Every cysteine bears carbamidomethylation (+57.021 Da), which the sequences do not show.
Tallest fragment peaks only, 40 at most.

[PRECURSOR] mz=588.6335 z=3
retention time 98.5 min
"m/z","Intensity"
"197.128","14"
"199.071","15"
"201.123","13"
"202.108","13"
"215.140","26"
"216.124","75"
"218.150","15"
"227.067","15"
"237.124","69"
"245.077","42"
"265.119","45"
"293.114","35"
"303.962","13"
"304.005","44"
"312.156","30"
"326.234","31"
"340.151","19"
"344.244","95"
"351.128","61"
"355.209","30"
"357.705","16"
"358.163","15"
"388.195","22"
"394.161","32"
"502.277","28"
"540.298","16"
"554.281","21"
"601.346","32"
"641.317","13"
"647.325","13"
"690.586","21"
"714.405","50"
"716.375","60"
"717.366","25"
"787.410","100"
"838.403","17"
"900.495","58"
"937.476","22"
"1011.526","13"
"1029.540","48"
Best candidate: EDILTYEIADVFHAK - 0.99
PTMs: none
Calculated monoisotopic mass: 1762.8778 Da
Mass error: +0.5 ppm
Explained intensity: 42%
Cleavages seen: 11 of 14
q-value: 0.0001
Protein match: Sorting and assembly machinery component 50 homolog A (samm50a, Q803G5)
Location: 60-74
Observed mass: 1762.879 Da
Order taken from the database: E1-D2, T5-Y6, A14-K15
Peak identities: 201.123: y2-NH3 | 218.150: y2 | 227.067: b2-H2O | 245.077: b2 | 340.151: b3-H2O | 355.209: y3 | 358.163: b3 | 394.161: int TYE | 502.277: y4 | 554.281: b5-H2O | 601.346: y5 | 647.325: y11++ | 716.375: y6 | 787.410: y7 | 900.495: y8 | 1011.526: y9-H2O | 1029.540: y9

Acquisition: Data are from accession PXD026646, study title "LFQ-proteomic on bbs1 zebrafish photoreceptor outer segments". Sampled organism(s): Danio rerio. Outer segments isolated from dissected retinae, sucrose gradient enrichment, iST kit digestion (trypsin), iRT spike-in; nanoLC C18 (M-Class) on Q Exactive HF-X, DDA top20 HCD, label-free quantification. Conditions of this sample: material: photoreceptor outer segments (retina); genotype: bbs1 knockout; time: adult, 5 months; extract: sucrose gradient enriched outer segments. Enzyme: trypsin. Fragmentation technique: HCD.